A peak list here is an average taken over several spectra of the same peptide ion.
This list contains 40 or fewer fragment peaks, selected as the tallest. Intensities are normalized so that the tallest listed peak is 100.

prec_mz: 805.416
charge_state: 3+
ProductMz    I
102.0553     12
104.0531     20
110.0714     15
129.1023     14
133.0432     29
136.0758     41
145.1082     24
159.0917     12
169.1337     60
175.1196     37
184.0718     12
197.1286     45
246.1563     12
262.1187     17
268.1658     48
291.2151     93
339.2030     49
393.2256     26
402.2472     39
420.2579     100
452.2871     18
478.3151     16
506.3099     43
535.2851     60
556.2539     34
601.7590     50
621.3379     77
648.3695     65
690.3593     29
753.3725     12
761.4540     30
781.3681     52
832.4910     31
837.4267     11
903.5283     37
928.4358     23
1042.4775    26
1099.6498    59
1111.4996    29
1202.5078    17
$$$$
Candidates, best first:
1) [iTRAQ4plex]-TFIDC[Carbamidomethyl]FNC[Carbamidomethyl]LPVAAIIDEK[iTRAQ4plex] (99%)
Mods: an iTRAQ 4-plex tag on the N-terminus, carbamidomethylation on C5, carbamidomethylation on C8 and an iTRAQ 4-plex tag on K18; Elemental formula: C103[13C]6H172N24[15N]2O31S2; Stretches of unproven order: P10-V11
Assigned peaks: 102.0553 (imm. E) | 133.0432 (imm. C(cam)) | 145.1082 (cleaved tag) | 169.1337 (PV-CO internal) | 197.1286 (PV internal) | 246.1563 (b1) | 262.1187 (FN internal) | 268.1658 (PVA internal) | 291.2151 (y1) | 339.2030 (PVAA internal) | 393.2256 (b2) | 402.2472 (y2-H2O) | 420.2579 (y2) | 452.2871 (PVAAI internal) | 478.3151 (a3) | 506.3099 (b3) | 535.2851 (y3) | 621.3379 (b4) | 648.3695 (y4) | 753.3725 (a5) | 761.4540 (y5) | 781.3681 (b5) | 832.4910 (y6) | 903.5283 (y7) | 928.4358 (b6) | 1042.4775 (b7) | 1099.6498 (y9) | 1202.5078 (b8)

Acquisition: Taxonomy: Plasmodium falciparum. Note that fragmentation was by HCD.